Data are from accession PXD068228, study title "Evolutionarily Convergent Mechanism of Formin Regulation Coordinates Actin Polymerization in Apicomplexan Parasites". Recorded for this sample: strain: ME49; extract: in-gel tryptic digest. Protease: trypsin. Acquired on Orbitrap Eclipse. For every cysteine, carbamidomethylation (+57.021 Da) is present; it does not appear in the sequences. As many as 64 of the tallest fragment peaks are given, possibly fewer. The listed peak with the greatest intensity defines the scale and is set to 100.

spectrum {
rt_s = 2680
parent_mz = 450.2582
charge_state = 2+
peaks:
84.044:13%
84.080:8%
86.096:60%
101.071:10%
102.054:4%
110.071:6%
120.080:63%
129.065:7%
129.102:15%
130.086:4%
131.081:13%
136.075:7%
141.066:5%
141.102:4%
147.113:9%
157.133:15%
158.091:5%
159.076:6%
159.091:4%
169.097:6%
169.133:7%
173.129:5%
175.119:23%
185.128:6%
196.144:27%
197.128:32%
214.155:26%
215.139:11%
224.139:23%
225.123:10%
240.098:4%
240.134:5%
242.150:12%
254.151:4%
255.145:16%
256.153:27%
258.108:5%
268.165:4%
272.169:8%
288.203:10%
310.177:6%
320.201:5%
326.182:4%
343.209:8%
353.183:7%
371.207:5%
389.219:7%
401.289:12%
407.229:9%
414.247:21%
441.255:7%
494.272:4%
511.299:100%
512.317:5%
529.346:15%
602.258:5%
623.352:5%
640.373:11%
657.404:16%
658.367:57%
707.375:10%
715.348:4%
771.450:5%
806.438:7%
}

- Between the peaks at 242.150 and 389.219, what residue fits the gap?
  The interval measures 147.069 and matches phenylalanine (F), residue mass 147.068.

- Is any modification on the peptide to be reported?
  No.

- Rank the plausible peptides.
  QLFPAAPR, confident

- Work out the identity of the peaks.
  Q-NH3 immonium (84.044) | L/I immonium (86.096) | a1+ (101.071) | F immonium (120.080) | int PA-CO (141.102) | y1-NH3+ (158.091) | int PA (169.097) | y1+ (175.119) | a2+ (214.155) | b2-H2O+ (224.139) | b2-NH3+ (225.123) | int PAA (240.134) | b2+ (242.150) | y2-NH3+ (255.145) | y5++ (256.153) | y2+ (272.169) | y3-NH3+ (326.182) | y3+ (343.209) | b3-H2O+ (371.207) | b3+ (389.219) | y4+ (414.247) | p-H2O++ (441.255) | y5-NH3+ (494.272) | y5+ (511.299) | y6+ (658.367) | y7+ (771.450)

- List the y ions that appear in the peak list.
  y1, y2, y3, y4, y5, y6 and y7.

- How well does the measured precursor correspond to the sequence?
  We calculate m/z 450.2585, so the error is -0.7 ppm.

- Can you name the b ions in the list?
  b2 and b3.